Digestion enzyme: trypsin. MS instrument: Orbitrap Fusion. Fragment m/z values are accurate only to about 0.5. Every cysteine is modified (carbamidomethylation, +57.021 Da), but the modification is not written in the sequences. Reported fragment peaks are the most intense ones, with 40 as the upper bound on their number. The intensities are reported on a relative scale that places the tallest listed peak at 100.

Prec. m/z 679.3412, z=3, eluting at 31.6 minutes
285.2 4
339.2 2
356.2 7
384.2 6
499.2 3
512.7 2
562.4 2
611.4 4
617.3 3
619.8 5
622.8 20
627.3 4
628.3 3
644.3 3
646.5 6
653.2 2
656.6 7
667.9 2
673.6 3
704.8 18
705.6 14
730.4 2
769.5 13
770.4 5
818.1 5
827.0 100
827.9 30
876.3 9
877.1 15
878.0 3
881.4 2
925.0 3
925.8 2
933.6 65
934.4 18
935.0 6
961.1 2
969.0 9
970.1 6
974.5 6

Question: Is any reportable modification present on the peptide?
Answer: None.

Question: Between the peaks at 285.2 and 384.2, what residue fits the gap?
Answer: The spacing comes out at 99.0. That corresponds to valine (V), residue mass 99.1.

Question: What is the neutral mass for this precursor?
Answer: 2035.002 Da = 3 × (m/z − 1.00728).

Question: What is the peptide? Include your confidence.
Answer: {"VANVDEGIDVAVELEHGNR": 0.99}

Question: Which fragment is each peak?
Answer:
285.2  b3
356.2  a4
384.2  b4
499.2  b5
619.8  y11++
622.8  y17+++
656.6  b13++
704.8  y13++
769.5  y14++
827.0  y15++
876.3  y16++
933.6  y17++
969.0  y18++

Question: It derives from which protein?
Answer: Aldehyde dehydrogenase EutE (PTZ04_17040, A0ABT5UVU4), residues 375 to 393; the same sequence is also encoded elsewhere (other genes: 2).

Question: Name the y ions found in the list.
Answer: y11, y13, y14, y15, y16, y17 and y18.

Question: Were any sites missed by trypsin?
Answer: No.

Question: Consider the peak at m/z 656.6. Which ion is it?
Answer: That peak, m/z 656.6, is b13++: the first 13 residues (VANVDEGIDVAVE), charge 2+.